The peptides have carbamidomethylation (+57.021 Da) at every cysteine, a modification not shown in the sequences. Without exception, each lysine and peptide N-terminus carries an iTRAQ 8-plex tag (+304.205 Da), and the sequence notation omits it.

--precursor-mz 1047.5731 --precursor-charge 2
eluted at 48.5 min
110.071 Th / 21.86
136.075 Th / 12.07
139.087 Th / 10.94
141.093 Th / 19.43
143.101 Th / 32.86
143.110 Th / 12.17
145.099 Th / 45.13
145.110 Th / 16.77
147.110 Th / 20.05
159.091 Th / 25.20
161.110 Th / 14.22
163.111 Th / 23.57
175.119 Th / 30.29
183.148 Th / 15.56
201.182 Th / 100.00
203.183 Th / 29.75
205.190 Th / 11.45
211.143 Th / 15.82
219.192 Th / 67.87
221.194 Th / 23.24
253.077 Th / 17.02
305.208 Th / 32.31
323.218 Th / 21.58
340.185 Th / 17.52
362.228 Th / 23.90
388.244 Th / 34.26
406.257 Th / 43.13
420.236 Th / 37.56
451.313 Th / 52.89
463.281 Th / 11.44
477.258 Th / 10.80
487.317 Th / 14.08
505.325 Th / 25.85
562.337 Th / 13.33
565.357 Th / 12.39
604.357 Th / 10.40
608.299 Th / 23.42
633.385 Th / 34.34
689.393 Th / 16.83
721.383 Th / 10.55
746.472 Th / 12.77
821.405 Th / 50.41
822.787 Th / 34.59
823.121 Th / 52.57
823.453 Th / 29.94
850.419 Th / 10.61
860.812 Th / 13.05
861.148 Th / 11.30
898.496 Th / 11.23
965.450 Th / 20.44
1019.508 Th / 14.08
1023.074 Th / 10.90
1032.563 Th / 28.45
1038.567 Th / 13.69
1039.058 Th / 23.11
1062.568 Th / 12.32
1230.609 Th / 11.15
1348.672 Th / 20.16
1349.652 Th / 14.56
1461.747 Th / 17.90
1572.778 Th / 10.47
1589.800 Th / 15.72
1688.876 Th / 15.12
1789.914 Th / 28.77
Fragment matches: y1+ 175.119, b1+ 406.257, b2-H2O+ 487.317, b2+ 505.325, b3+ 633.385, y6+ 689.393, b4+ 746.472, y9+ 1032.563, parent-H2O++ 1038.567, parent-NH3++ 1039.058, b7+ 1062.568, y12+ 1348.672, y13+ 1461.747, y14-NH3+ 1572.778, y14+ 1589.800, y15+ 1688.876
Likeliest peptide: TVQLSNDLTELNISSR (confidence 90%)
Mods: only the fixed ones
Intensity explained: 22%
Cleavages seen: 7 of 15
Protein: Putative glycine--tRNA ligase (C7M84_013897, A0A3R7Q420)
Specificity: one end was not made by the enzyme

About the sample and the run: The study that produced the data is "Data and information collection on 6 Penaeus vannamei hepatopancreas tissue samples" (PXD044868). The sample under study is from Penaeus vannamei. The protease used was trypsin. Instrument = Q Exactive HF.